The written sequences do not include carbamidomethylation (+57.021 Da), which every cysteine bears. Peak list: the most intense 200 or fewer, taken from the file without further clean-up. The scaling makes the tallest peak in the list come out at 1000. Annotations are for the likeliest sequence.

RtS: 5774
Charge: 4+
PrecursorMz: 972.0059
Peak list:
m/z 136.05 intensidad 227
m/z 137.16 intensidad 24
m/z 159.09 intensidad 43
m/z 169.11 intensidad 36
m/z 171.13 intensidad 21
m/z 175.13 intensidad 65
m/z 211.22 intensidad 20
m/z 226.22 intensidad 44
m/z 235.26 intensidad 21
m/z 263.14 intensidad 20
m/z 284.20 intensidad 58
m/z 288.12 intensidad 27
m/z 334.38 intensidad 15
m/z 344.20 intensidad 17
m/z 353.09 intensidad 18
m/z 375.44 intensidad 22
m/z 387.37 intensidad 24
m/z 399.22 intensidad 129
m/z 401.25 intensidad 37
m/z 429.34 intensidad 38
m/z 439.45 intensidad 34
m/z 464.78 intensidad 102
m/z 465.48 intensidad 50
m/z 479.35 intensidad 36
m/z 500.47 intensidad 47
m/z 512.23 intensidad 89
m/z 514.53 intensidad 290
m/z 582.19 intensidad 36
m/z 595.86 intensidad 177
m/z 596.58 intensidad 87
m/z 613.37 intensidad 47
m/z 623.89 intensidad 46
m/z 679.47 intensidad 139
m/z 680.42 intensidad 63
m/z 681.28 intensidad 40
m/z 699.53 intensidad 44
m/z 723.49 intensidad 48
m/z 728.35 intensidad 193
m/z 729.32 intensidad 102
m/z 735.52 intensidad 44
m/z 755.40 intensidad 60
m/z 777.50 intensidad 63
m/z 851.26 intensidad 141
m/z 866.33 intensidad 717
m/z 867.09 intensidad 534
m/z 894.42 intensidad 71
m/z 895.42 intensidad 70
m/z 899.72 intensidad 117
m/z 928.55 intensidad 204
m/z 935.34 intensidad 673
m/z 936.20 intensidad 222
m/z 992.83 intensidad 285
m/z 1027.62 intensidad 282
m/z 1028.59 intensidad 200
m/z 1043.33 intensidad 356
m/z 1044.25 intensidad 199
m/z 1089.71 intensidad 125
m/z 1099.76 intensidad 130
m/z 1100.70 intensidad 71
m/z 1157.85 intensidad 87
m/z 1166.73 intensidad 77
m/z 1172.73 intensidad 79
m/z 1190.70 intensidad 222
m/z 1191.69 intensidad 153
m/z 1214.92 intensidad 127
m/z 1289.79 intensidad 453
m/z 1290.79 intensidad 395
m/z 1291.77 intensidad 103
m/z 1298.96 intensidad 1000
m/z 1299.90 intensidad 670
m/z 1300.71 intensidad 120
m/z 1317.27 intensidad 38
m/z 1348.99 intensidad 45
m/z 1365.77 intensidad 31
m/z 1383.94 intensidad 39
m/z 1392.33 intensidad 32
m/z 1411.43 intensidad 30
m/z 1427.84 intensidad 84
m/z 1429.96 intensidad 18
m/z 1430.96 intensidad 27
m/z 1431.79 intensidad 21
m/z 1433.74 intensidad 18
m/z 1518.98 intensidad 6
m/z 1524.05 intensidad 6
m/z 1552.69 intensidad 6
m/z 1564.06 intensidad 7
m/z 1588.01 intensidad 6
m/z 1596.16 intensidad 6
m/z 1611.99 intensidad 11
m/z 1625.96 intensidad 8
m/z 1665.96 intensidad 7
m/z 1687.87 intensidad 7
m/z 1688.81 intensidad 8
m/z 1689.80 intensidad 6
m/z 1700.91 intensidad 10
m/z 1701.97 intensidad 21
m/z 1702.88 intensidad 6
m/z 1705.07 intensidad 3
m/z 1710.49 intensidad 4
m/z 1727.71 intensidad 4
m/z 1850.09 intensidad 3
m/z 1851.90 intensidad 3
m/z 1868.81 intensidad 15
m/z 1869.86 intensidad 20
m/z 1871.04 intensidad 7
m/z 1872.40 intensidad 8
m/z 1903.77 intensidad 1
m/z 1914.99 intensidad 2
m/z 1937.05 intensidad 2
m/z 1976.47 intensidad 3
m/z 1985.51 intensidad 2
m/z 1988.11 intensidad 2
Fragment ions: 175.13 (y1 +R); 375.44 (y3 +LS); 288.12 (y5++ +TV); 851.26 (y16++); 935.34 (y18++ +PA); 623.89 (y18+++); 992.83 (y19++ +D); 1043.33 (y20++ +T); 1099.76 (y21++ +L); 1214.92 (y23++ +DD); 1298.96 (y25++ +PA); 866.33 (y25+++); 171.13 (b1 +(ac)-K); 429.34 (b8++); 928.55 (b9 +A); 464.78 (b9++); 1027.62 (b10 +V); 514.53 (b10++); 1190.70 (b11 +Y); 595.86 (b11++); 1289.79 (b12 +V); 1166.73 (y11-NH3); 211.22 (b2-NH3); 512.23 (b5-NH3); 1172.73 (b11-H2O); 136.05 (Imm-Y); 1028.59 (b10 M+1); 1191.69 (b11 M+1); 1290.79 (b12 M+1)
Interpretation: (ac)-KGSITSIQAVYVPADDLTDPAPATTFAHLDATTVLSR (very weak)

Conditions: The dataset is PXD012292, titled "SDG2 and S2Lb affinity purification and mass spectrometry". Origin (species): Arabidopsis thaliana. The proteins underwent trypsin digestion. Spectra were acquired on Orbitrap Fusion. Expect fragment mass errors of up to 0.5 m/z.